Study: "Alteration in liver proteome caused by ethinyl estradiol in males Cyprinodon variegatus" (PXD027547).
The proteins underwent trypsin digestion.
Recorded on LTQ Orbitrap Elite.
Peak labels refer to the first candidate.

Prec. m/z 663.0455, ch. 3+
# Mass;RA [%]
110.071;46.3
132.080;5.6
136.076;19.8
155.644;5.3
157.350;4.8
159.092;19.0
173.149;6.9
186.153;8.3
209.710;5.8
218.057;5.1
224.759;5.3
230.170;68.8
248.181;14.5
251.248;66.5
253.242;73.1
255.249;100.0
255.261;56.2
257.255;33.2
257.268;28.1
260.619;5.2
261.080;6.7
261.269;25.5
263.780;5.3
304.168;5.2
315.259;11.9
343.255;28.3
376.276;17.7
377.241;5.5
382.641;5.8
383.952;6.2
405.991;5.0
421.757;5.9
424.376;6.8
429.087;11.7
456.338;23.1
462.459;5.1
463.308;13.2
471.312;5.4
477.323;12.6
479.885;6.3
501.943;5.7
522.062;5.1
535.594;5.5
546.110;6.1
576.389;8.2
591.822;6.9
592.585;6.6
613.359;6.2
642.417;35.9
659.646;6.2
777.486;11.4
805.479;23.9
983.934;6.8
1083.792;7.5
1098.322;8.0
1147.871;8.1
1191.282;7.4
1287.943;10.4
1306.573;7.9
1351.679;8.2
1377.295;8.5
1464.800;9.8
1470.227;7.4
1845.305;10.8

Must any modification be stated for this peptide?
Affirmative: a TMT 6/10/11-plex tag on the N-terminus and a TMT 6/10/11-plex tag on K13.

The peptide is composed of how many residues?
A total of 13 residues.

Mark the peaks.
* 376.276 = y1
* 463.308 = y2
* 576.389 = y3
* 591.822 = y9^2
* 343.255 = b1
* 456.338 = b2
* 642.417 = b3
* 805.479 = b4
* 315.259 = a1
* 777.486 = a4
* 110.071 = H immonium
* 136.076 = Y immonium
* 159.092 = W immonium
* 230.170 = intact tag

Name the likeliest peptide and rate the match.
[+229.1629]-LLWYPGNNHSLSK[+229.1629]
ID confidence: high, 99%